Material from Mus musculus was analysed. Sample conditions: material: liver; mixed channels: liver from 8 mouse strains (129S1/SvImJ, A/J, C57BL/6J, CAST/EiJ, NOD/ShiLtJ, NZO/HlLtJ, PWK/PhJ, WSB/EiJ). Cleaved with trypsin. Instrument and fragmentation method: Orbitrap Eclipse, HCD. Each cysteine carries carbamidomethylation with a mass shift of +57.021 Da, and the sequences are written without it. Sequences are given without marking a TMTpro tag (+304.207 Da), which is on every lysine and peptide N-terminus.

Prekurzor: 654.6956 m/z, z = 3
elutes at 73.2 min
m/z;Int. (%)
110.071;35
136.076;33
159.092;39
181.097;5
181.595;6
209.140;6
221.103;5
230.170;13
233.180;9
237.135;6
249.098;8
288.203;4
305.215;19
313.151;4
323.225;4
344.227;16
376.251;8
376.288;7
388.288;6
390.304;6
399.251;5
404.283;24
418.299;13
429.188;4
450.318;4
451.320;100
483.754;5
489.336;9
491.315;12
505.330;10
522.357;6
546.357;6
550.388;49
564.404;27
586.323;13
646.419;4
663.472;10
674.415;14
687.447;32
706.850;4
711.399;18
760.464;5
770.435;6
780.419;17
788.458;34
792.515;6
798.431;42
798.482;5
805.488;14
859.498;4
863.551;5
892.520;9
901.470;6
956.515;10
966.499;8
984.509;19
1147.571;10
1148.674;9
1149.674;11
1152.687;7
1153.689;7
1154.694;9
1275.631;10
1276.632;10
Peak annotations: y1 = 451.320, y2 = 550.388, y3 = 687.447, y3++ = 344.227, b1 = 404.283, b2 = 491.315, b4 = 711.399, b5 = 798.431, b6 = 984.509, b7 = 1147.571, b8 = 1275.631, b9++ = 706.850, y4-NH3 = 798.482, b5-H2O = 780.419, b6-H2O = 966.499, a1 = 376.288, a5 = 770.435, a6 = 956.515, internal HV-CO = 209.140, internal HV = 237.135, internal YQH = 429.188, imm. H = 110.071, imm. Y = 136.076, imm. W = 159.092, cleaved tag = 305.215, b8 isotope = 1276.632
Candidates, best first:
1) VSYGSWYQHVK (0.99)
Modified residues: only the fixed ones
Chemical formula: C80[13C]14H138N18[15N]4O23
Error: -0.3 ppm
Cleavages seen: 9 of 10
Observed mass: 1961.065 Da
Order taken from the database: Y3-G4